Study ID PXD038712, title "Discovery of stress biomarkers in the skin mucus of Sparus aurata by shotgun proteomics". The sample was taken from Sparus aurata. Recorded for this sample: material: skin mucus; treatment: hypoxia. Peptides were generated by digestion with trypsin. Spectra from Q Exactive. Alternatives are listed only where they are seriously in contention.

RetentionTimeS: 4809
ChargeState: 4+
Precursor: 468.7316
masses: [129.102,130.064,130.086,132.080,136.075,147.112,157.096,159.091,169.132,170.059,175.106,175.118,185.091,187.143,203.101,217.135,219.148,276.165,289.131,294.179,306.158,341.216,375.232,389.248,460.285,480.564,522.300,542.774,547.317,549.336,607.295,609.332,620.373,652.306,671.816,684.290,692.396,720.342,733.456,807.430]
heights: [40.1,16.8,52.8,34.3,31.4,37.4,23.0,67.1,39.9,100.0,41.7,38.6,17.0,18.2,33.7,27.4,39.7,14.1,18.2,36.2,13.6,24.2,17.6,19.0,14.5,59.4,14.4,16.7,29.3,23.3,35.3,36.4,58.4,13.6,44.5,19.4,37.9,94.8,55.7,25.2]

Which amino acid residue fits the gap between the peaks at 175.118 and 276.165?
The residue mass of threonine (T) is 101.048, which matches the gap of 101.047.

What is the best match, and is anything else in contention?
1. WFVPEEERHDSALTR, confident, 99%

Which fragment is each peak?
[(159.091, "imm W"), (175.118, "y(1)+"), (276.165, "y(2)+"), (306.158, "a(2)+"), (389.248, "y(3)+"), (460.285, "y(4)+"), (480.564, "y(12)+++"), (542.774, "y(9)++"), (547.317, "y(5)+"), (607.295, "y(10)++"), (671.816, "y(11)++"), (720.342, "y(12)++")]